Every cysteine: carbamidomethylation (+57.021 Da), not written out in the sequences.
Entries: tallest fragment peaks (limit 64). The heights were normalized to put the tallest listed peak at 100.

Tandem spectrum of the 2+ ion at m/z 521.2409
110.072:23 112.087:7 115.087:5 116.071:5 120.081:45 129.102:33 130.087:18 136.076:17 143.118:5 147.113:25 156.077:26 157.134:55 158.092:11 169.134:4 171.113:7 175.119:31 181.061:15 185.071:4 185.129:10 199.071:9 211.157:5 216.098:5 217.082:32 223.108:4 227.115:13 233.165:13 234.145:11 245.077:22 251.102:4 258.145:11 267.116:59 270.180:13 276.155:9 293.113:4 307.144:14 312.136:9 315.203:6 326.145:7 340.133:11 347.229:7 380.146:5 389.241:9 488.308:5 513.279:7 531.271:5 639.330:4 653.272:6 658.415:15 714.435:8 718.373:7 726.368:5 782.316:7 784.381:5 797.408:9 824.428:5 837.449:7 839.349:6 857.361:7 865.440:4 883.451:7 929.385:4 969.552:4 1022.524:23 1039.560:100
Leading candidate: DEASYELSK
Probability: 99%
Modified residues: none | Chemical formula: C44H68N10O19 | Mass error: +1.0 ppm | Measured neutral mass: 1040.467 Da
Peak annotations: y(1) +K (147.113), y(2) +S (234.145), y(3) +L (347.229), y(5) +YE (639.330), y(6) +S (726.368), y(7) +A (797.408), b(2) +DE (245.077), y(1)-H2O (129.102), y(1)-NH3 (130.087), a(2) (217.082), imm Y (136.076)

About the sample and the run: Species listed for the study: Spodoptera frugiperda and Trichoplusia ni. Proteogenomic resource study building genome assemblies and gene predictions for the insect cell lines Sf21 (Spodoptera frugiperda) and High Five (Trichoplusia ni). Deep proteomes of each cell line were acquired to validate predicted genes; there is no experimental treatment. Sample details: strain: Sf21; material: cells; extract: tryptic peptides, high pH reversed-phase prefractionated; method: MaxQuant Andromeda peak list, HCD FTMS. Digestion: trypsin. Charge deconvolution was applied to those fragments whose charge was readable.